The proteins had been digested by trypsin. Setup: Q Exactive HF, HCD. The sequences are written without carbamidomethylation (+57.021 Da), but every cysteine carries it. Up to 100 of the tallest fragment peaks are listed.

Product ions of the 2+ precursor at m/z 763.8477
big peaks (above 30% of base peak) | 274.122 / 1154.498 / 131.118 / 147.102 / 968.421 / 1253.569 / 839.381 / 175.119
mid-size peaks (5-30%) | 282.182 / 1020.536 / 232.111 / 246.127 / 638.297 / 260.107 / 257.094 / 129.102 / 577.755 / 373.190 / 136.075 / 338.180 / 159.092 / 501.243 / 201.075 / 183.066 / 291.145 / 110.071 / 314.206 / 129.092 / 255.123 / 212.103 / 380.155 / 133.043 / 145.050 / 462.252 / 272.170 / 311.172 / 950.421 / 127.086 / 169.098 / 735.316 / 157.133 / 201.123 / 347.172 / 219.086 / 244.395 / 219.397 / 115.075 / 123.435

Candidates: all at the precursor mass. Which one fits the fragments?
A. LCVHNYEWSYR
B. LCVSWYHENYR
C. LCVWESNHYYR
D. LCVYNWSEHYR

C = LCVWESNHYYR. b and y ions matched in the spectrum: 7 for A, 7 for B, 11 for C and 7 for D.

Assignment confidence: 99%
Peaks accounted for: 110.071 -> immonium H, 133.043 -> immonium C(cam), 136.075 -> immonium Y, 159.092 -> immonium W, 175.119 -> y1, 232.111 -> internal-CV-CO, 246.127 -> a2, 260.107 -> internal-CV, 274.122 -> b2, 338.180 -> y2, 373.190 -> b3, 501.243 -> y3, 577.755 -> y8²⁺, 638.297 -> y4, 735.316 -> y5-NH3, 839.381 -> y6, 950.421 -> y7-H2O, 968.421 -> y7, 1154.498 -> y8, 1253.569 -> y9